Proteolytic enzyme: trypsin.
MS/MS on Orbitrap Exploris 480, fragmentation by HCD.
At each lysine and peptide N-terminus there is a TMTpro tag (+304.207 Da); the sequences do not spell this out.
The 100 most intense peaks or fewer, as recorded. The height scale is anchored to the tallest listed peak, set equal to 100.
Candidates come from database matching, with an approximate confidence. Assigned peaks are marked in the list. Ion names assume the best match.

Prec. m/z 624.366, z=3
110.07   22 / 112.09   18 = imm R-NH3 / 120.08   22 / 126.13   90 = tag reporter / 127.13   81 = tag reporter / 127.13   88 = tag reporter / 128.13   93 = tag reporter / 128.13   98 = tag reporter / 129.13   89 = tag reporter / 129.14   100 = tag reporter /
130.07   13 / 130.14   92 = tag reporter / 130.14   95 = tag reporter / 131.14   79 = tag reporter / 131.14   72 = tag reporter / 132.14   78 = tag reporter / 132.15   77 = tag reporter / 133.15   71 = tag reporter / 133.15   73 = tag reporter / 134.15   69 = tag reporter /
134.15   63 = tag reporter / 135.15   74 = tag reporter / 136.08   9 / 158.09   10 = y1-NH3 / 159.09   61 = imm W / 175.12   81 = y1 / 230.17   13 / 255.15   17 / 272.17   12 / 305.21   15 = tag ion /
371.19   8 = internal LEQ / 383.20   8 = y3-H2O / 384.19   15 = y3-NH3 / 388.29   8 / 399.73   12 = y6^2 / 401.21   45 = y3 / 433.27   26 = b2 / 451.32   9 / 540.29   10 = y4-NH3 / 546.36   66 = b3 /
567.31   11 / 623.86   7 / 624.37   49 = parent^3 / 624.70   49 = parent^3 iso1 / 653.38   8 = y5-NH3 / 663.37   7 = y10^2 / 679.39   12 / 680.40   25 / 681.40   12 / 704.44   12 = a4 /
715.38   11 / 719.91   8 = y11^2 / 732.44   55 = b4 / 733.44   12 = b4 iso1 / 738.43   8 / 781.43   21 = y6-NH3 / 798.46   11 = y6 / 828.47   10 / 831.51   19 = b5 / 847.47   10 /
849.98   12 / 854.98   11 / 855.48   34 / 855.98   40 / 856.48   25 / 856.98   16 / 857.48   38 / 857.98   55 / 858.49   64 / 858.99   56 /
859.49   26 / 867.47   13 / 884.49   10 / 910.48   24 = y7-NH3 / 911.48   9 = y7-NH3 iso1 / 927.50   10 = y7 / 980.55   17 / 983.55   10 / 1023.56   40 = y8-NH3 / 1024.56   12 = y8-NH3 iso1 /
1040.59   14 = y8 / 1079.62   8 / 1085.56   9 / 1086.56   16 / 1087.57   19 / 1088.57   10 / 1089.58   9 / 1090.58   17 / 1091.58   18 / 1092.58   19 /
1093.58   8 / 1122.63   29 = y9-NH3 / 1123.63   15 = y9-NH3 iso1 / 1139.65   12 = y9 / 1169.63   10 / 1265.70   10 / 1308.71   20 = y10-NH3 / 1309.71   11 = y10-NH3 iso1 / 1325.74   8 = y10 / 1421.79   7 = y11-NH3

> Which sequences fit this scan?
* GALWVLEQLRPER (99%)

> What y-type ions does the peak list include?
y1, y3, y6, y7, y8, y9, y10 and y11.

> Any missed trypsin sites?
Missed sites: 0.

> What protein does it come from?
Endonuclease G, mitochondrial (Endog, O08600), residues 88 to 100.

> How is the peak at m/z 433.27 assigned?
m/z 433.27, ion b2, the first 2 residues (GA), charge 1+.